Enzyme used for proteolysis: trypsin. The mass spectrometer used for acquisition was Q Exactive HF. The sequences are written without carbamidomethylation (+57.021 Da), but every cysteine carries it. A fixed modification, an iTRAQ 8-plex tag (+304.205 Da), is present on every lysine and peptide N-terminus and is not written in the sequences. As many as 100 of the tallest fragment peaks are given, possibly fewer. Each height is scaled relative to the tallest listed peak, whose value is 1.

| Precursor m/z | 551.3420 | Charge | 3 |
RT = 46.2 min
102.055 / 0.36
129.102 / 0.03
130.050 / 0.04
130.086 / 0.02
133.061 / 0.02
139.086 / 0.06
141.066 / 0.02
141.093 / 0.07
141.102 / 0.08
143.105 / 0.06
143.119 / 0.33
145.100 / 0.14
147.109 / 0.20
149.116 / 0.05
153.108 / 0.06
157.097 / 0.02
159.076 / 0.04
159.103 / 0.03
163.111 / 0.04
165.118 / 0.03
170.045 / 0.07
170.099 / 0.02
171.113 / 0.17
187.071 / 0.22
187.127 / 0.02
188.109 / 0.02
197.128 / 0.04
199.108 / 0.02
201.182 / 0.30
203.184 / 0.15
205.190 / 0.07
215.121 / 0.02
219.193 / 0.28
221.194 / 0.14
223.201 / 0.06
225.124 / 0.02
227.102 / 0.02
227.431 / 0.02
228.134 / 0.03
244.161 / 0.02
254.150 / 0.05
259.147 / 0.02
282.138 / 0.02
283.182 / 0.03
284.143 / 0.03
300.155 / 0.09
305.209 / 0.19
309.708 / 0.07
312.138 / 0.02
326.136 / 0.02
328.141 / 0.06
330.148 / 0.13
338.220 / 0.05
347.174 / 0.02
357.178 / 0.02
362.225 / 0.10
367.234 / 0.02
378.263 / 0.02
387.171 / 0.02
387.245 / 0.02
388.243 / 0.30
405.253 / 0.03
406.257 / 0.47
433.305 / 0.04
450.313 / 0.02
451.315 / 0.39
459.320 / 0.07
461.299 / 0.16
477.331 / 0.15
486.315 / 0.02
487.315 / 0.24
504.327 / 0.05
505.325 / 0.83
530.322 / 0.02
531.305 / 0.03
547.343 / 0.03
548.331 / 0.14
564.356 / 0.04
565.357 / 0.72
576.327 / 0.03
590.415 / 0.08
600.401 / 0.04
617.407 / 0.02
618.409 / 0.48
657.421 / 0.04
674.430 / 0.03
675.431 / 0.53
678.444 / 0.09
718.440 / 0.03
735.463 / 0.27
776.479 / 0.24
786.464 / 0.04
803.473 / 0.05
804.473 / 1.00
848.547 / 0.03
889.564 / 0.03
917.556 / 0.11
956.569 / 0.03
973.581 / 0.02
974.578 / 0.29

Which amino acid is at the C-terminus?
That is lysine (K).

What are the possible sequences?
TVLGELGINK - 99%

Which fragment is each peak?
102.055: immonium E; 143.119: internal-LG-CO; 159.076: internal-GE-CO; 171.113: internal-LG; 187.071: internal-GE; 228.134: internal-IN; 283.182: y2^2+; 300.155: internal-LGE; 305.209: cleaved tag; 378.263: a1; 406.257: b1; 433.305: y1-H2O; 451.315: y1; 477.331: a2; 487.315: b2-H2O; 505.325: b2; 548.331: y2-NH3; 565.357: y2; 590.415: a3; 600.401: b3-H2O; 618.409: b3; 657.421: b4-H2O; 675.431: b4; 678.444: y3; 718.440: y4-NH3; 735.463: y4; 776.479: a5; 786.464: b5-H2O; 804.473: b5; 848.547: y5; 889.564: a6; 917.556: b6; 956.569: b7-H2O; 974.578: b7

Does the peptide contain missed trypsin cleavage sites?
No, none.

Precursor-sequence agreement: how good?
Calculation gives m/z 551.3449, hence an error of -5.3 ppm.

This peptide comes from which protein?
Serpin family A member 1 (SERPINA1, A0A452FJ07), residues 323 to 332; the same sequence is also encoded elsewhere (other genes: 1).